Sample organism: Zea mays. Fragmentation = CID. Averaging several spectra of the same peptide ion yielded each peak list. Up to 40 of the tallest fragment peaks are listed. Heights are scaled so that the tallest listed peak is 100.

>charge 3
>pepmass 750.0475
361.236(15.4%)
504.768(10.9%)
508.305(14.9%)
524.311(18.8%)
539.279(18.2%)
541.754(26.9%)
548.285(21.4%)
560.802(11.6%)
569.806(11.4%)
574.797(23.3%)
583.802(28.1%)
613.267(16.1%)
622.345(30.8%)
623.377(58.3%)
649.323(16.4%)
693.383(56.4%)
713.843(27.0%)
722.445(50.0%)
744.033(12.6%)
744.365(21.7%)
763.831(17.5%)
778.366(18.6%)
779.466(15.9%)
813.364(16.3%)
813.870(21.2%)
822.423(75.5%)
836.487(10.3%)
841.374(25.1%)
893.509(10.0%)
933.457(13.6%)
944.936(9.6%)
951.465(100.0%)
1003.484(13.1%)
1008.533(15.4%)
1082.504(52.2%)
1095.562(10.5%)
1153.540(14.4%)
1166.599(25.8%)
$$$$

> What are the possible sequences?
NKPIAVVGGGDSAMEEANFLTK, probability 0.99

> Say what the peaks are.
361.236 [y(3)] | 504.768 [b(11)++] | 508.305 [y(4)] | 524.311 [b(5)] | 539.279 [b(12)-H2O++] | 541.754 [y(9)++] | 548.285 [b(12)++] | 574.797 [b(13)-H2O++] | 583.802 [b(13)++] | 622.345 [y(5)] | 623.377 [b(6)] | 649.323 [b(14)++] | 693.383 [y(6)] | 713.843 [b(15)++] | 722.445 [b(7)] | 744.033 [p-H2O+++] | 744.365 [p-NH3+++] | 763.831 [y(15)++] | 778.366 [b(16)++] | 779.466 [b(8)] | 813.364 [y(16)++] | 813.870 [y(16)++ isotope] | 822.423 [y(7)] | 836.487 [b(9)] | 893.509 [b(10)] | 933.457 [y(8)-H2O] | 951.465 [y(8)] | 1003.484 [y(20)++] | 1008.533 [b(11)] | 1082.504 [y(9)] | 1095.562 [b(12)] | 1153.540 [y(10)] | 1166.599 [b(13)]